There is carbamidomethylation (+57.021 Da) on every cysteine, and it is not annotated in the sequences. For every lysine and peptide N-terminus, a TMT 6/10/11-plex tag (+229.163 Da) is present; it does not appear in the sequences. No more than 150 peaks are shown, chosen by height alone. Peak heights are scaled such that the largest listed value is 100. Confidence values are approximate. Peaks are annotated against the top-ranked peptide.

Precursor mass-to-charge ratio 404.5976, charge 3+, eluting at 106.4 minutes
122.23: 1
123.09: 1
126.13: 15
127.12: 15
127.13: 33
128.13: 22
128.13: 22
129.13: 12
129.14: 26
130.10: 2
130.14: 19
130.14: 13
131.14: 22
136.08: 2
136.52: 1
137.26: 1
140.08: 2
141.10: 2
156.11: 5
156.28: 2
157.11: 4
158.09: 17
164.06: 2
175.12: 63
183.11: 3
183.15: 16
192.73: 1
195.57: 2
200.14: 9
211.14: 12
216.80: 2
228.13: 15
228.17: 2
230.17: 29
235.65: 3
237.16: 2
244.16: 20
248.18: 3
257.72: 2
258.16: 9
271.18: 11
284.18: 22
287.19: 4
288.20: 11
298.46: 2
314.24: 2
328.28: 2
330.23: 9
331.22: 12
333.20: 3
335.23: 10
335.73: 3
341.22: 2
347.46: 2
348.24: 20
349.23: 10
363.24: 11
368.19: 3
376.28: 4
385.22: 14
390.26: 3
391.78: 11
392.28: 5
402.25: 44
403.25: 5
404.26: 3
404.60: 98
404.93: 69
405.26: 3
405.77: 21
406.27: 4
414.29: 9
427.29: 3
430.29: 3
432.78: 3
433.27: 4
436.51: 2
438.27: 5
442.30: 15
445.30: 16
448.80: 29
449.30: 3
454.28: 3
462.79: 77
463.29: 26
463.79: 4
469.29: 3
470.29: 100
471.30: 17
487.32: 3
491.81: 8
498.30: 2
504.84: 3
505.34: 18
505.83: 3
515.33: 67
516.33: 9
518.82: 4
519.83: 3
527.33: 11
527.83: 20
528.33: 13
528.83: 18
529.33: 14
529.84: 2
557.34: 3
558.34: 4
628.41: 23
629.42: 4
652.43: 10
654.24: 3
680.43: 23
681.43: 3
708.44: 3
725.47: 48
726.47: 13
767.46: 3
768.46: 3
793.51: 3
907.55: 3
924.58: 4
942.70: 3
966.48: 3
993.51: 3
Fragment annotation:
mz,ion
126.13,tag reporter
127.12,tag reporter
127.13,tag reporter
128.13,tag reporter
128.13,tag reporter
129.13,tag reporter
129.14,tag reporter
130.14,tag reporter
130.14,tag reporter
131.14,tag reporter
157.11,y1-H2O+
158.09,y1-NH3+
175.12,y1+
183.15,internal PL-CO
200.14,internal LN-CO
211.14,internal PL
228.13,internal LN
230.17,intact tag
235.65,b2-NH3++
244.16,b2++
271.18,y2-NH3+
284.18,b3-NH3++
288.20,y2+
331.22,b1+
341.22,internal LLN
349.23,b4++
363.24,y6++
385.22,y3-NH3+
402.25,y3+
403.25,y3+ 13C
404.60,parent+++
404.93,parent+++ 13C
405.26,parent+++ 13C2
432.78,y7-NH3++
438.27,internal PLLN
454.28,b6-NH3++
462.79,b6++
463.29,b6++ 13C
470.29,b2-NH3+
471.30,b2-NH3+ 13C
487.32,b2+
498.30,y4-NH3+
515.33,y4+
516.33,y4+ 13C
628.41,y5+
629.42,y5+ 13C
680.43,b4-NH3+
681.43,b4-NH3+ 13C
708.44,y6-NH3+
725.47,y6+
726.47,y6+ 13C
793.51,b5-NH3+
907.55,b6-NH3+
924.58,b6+
Putative peptide: TRPLLNIR, 0.99
Modified residues: only the fixed ones
Formula: C51[13C]4H99N16[15N]O13
Calculated mass: 1210.7713 Da
Share of listed intensity explained: 74%
Cleavages seen: 7 of 7
From protein: Polycomb complex protein BMI-1 (BMI1, P35226)
Precursor neutral mass: 1210.771 Da
Residues the ladder does not order: none

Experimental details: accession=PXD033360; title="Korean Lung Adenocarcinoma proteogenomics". Source species: Homo sapiens. The sample: material: lung tissue; clinical group: never-smoker lung adenocarcinoma without EGFR or ALK alteration; extract: tryptic peptides, high-pH reversed-phase fraction, global proteome; fraction: 10. The protease used was trypsin. Mass spectrometer Q Exactive, fragmentation HCD.